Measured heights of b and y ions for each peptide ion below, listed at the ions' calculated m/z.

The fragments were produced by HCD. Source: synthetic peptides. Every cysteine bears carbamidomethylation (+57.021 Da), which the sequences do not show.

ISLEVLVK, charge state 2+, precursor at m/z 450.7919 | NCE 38
147.113 <100> [y1]
201.123 <94> [b2]
246.181 <55> [y2]
359.265 <41> [y3]
458.334 <40> [y4]
542.318 <35> [b5]
587.376 <27> [y5]
700.460 <53> [y6]
787.492 <83> [y7]

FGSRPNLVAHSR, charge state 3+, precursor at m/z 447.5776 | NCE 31
175.119 <27> [y1]
200.109 <7> [y3 2+]
205.097 <3> [b2]
235.627 <6> [y4 2+]
262.151 <8> [y2]
285.161 <2> [y5 2+]
386.709 <5> [b7 2+]
399.210 <17> [y3]
448.230 <100> [b4]
470.247 <54> [y4]
568.818 <12> [y10 2+]
569.315 <21> [y5]
597.329 <82> [y11 2+]
659.326 <26> [b6]
772.410 <20> [b7]
871.478 <3> [b8]
893.495 <5> [y8]
942.516 <3> [b9]

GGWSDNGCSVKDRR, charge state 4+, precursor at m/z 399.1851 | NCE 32
115.050 <25> [b2]
166.114 <22> [y2 2+]
175.119 <98> [y1]
301.130 <7> [b3]
331.220 <54> [y2]
380.725 <81> [y6 2+]
431.870 <7> [y11 3+]
460.740 <26> [y7 2+]
489.251 <61> [y8 2+]
546.272 <100> [y9 2+]
603.786 <35> [y10 2+]
647.302 <47> [y11 2+]

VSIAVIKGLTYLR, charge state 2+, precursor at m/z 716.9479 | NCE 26
175.119 <9> [y1]
187.108 <6> [b2]
288.203 <2> [y2]
300.192 <8> [b3]
371.229 <44> [b4]
451.266 <5> [y3]
470.297 <36> [b5]
482.303 <4> [y8 2+]
531.837 <11> [y9 2+]
552.314 <9> [y4]
567.356 <31> [y10 2+]
583.381 <19> [b6]
623.898 <29> [y11 2+]
665.398 <7> [y5]
667.414 <21> [y12 2+]
711.476 <6> [b7]
722.420 <100> [y6]
768.498 <4> [b8]
850.515 <65> [y7]
881.582 <2> [b9]
963.599 <69> [y8]
982.630 <2> [b10]
1062.667 <29> [y9]
1133.704 <17> [y10]
1246.788 <2> [y11]
1258.777 <2> [b12]

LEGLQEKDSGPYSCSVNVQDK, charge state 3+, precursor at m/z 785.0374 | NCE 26
147.113 <5> [y1]
243.134 <62> [b2]
262.140 <17> [y2]
300.155 <31> [b3]
390.198 <24> [y3]
413.239 <11> [b4]
475.224 <12> [y8 2+]
489.267 <13> [y4]
518.740 <12> [y9 2+]
529.262 <1> [b10 2+]
541.298 <8> [b5]
577.788 <9> [b11 2+]
600.272 <1> [y10 2+]
603.310 <40> [y5]
648.798 <34> [y11 2+]
659.320 <14> [b12 2+]
670.341 <7> [b6]
677.309 <10> [y12 2+]
702.378 <25> [y6]
702.836 <16> [b13 2+]
720.825 <3> [y13 2+]
778.338 <1> [y14 2+]
782.851 <7> [b14 2+]
789.410 <58> [y7]
798.436 <1> [b7]
826.367 <4> [b15 2+]
842.386 <12> [y15 2+]
875.901 <4> [b16 2+]
906.907 <22> [y16 2+]
913.463 <6> [b8]
932.923 <6> [b17 2+]
949.441 <47> [y8]
970.936 <32> [y17 2+]
982.457 <11> [b18 2+]
1000.495 <9> [b9]
1027.478 <8> [y18 2+]
1036.473 <59> [y9]
1046.486 <1> [b19 2+]
1055.989 <100> [y19 2+]
1057.516 <49> [b10]
1104.000 <3> [b20 2+]
1120.510 <13> [y20 2+]
1199.536 <13> [y10]
1296.589 <4> [y11]
1317.632 <7> [b12]
1353.610 <3> [y12]
1404.664 <3> [b13]
1555.669 <1> [y14]

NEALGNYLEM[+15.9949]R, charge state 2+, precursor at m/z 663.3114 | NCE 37
175.119 <12> [y1]
244.093 <100> [b2]
315.130 <64> [b3]
322.154 <10> [y2]
451.197 <8> [y3]
564.281 <10> [y4]
727.344 <7> [y5]
841.387 <5> [y6]
898.409 <26> [y7]
1011.493 <11> [y8]
1082.530 <6> [y9]

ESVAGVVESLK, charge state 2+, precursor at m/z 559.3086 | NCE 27
147.113 <5> [y1]
217.082 <13> [b2]
260.197 <3> [y2]
316.150 <14> [b3]
337.708 <1> [y6 2+]
347.229 <8> [y3]
387.187 <6> [b4]
401.737 <7> [y8 2+]
444.209 <2> [b5]
451.271 <6> [y9 2+]
476.271 <13> [y4]
494.787 <1> [y10 2+]
543.277 <2> [b6]
575.340 <52> [y5]
674.408 <17> [y6]
731.430 <100> [y7]
802.467 <76> [y8]
901.535 <16> [y9]
988.567 <2> [y10]

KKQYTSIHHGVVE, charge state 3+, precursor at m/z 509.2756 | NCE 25
129.102 <6> [b2 2+]
148.060 <47> [y1]
247.129 <25> [y2]
257.197 <1> [b2]
325.187 <1> [b5 2+]
339.172 <1> [y6 2+]
346.197 <1> [y3]
368.703 <1> [b6 2+]
385.256 <1> [b3]
403.219 <1> [y4]
425.245 <1> [b7 2+]
439.230 <1> [y8 2+]
489.754 <1> [y9 2+]
493.775 <2> [b8 2+]
540.278 <1> [y5]
548.319 <2> [b4]
562.304 <6> [b9 2+]
571.285 <1> [y10 2+]
590.815 <12> [b10 2+]
635.315 <2> [y11 2+]
640.349 <100> [b11 2+]
649.367 <1> [b5]
677.337 <3> [y6]
689.883 <78> [b12 2+]
699.362 <5> [y12 2+]
790.421 <1> [y7]
849.483 <1> [b7]
877.453 <1> [y8]
986.542 <2> [b8]

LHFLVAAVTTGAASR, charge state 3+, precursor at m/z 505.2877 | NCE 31
175.119 <9> [y1]
251.150 <28> [b2]
262.151 <5> [y2]
281.651 <8> [y6 2+]
332.175 <2> [y7 2+]
333.188 <11> [y3]
341.208 <2> [b6 2+]
376.726 <7> [b7 2+]
398.219 <18> [b3]
404.225 <21> [y4]
426.261 <2> [b8 2+]
461.247 <100> [y5]
476.784 <5> [b9 2+]
511.303 <10> [b4]
562.294 <66> [y6]
591.338 <5> [b12 2+]
610.371 <16> [b5]
626.856 <5> [b13 2+]
663.342 <73> [y7]
681.408 <37> [b6]
700.886 <2> [y14 2+]
752.445 <79> [b7]
762.410 <7> [y8]
833.448 <3> [y9]
851.514 <14> [b8]